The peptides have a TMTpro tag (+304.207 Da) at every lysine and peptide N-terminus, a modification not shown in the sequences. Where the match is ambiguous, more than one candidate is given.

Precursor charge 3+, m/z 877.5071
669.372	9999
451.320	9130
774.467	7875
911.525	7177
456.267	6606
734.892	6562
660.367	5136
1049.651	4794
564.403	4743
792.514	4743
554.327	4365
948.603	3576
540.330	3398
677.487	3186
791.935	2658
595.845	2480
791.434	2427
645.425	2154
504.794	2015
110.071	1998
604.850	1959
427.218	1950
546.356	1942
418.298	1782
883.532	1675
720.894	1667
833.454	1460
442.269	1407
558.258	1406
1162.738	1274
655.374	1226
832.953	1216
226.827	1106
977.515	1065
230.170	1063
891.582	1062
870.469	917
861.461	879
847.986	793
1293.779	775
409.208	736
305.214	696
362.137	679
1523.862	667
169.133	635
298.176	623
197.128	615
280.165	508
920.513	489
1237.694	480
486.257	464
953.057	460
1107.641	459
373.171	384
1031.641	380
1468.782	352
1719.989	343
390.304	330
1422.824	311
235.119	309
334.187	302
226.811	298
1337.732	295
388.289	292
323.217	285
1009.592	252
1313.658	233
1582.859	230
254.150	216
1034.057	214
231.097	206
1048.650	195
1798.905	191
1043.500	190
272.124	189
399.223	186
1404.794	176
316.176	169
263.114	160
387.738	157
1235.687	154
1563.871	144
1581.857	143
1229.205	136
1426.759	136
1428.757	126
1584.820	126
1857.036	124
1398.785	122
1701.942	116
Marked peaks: {"451.320": "y(1) +K", "564.403": "y(2) +I", "677.487": "y(3) +L", "792.514": "y(4) +D", "891.582": "y(5) +V", "948.603": "y(6) +G", "1049.651": "y(7) +T", "1162.738": "y(8) +I", "1293.779": "y(9) +M", "1422.824": "y(10) +E", "1523.862": "y(11) +T", "1719.989": "y(13) +PV", "1857.036": "y(14) +H", "418.298": "b(1) +I", "546.356": "b(2) +Q", "645.425": "b(3) +V", "774.467": "b(4) +E", "911.525": "b(5) +H", "456.267": "b(5)++", "504.794": "b(6)++ +P", "1107.641": "b(7) +V", "554.327": "b(7)++", "604.850": "b(8)++ +T", "1337.732": "b(9) +E", "669.372": "b(9)++", "1468.782": "b(10) +M", "734.892": "b(10)++", "1581.857": "b(11) +I", "791.434": "b(11)++", "870.469": "b(13)++ +TG", "977.515": "b(15)++ +VD", "1034.057": "b(16)++ +L", "1031.641": "y(7)-H2O", "920.513": "y(14)-NH3++", "595.845": "b(8)-H2O++", "660.367": "b(9)-H2O++", "832.953": "b(12)-H2O++", "861.461": "b(13)-H2O++", "390.304": "a(1)", "883.532": "a(5)", "169.133": "PV-CO internal", "197.128": "PV internal", "231.097": "TE internal", "235.119": "HP internal", "272.124": "GVD internal", "280.165": "PVT-H2O internal", "298.176": "PVT internal", "334.187": "HPV internal", "362.137": "TEM internal", "373.171": "TGVD internal", "427.218": "PVTE internal", "558.258": "PVTEM internal", "110.071": "Imm-H", "305.214": "whole tag", "791.935": "b(11)++ iso1", "833.454": "b(12)-H2O++ iso1", "1582.859": "b(11) iso1"}
Peptide matches:
#1 IQVEHPVTEMITGVDLIK - confident
PTMs: only the fixed ones
Chemical formula: C106[13C]14H202N24[15N]4O34S
Calculated monoisotopic mass: 2629.5010 Da
Backbone bonds with an ion: 17 of 17

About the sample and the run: Peptides were produced with trypsin as the protease. The data come from Orbitrap Fusion Lumos.